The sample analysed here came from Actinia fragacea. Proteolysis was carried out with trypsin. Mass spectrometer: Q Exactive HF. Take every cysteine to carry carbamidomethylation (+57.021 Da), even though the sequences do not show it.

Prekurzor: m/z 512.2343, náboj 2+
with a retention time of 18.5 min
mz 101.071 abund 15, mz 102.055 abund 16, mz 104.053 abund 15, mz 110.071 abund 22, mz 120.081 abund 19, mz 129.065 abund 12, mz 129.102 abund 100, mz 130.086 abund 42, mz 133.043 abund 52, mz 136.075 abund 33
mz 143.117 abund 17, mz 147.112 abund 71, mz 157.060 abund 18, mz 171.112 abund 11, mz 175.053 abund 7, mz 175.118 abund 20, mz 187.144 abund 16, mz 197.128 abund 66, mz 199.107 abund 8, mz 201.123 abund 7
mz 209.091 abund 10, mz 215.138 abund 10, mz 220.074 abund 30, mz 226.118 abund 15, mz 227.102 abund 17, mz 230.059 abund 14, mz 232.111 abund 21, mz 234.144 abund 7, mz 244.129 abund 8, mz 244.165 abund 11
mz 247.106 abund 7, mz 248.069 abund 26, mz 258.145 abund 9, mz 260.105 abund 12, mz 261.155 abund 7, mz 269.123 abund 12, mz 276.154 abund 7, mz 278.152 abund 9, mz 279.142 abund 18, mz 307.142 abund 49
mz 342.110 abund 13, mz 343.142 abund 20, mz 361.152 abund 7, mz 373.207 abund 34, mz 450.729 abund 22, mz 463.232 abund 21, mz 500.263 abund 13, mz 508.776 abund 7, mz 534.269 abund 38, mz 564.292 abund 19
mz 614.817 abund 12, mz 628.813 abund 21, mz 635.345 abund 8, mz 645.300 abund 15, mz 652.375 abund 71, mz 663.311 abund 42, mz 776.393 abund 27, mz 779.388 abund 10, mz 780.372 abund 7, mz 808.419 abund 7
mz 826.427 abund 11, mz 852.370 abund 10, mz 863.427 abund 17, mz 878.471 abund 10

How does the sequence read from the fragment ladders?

Precursor: m/z 512.2343; charge: 2+; neutral mass: 1022.454 Da.

y series, read from the C-terminus, starting from water plus a proton (19.018):
y1 147.112: +128.094 = K
y2 307.142: +160.030 = C(+57.02)
y 463.232: +156.090 = a gap that fits R, or G + V (order open)
y 534.269: +71.037 = A
y 663.311: +129.042 = E
y 776.393: +113.082 = L/I
y 863.427: +87.034 = S
Last y -> MH+ (whole peptide): 160.03 = C(+57.02)

b ladder, starting at 1.007 for a proton, read from the N-terminus:
b2 248.069: +247.062 = a gap that fits C(+57.02) + S (order open)
b3 361.152: +113.083 = L/I

The steps fix CSLEA<156.090>CK, where a mass stands for residues that they leave open. Read L as L or I.

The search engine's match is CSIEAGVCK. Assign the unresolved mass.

156.090: GV, 156.090 by calculation
The peptide's calculated mass is 1022.453 Da.

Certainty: 0.99
Assignments: 102.055 = imm(E), 129.102 = y1-H2O, 130.086 = y1-NH3, 133.043 = a1, 147.112 = y1, 220.074 = a2, 230.059 = b2-H2O, 248.069 = b2, 307.142 = y2, 343.142 = b3-H2O, 361.152 = b3, 463.232 = y4, 534.269 = y5, 645.300 = y6-H2O, 663.311 = y6, 776.393 = y7, 863.427 = y8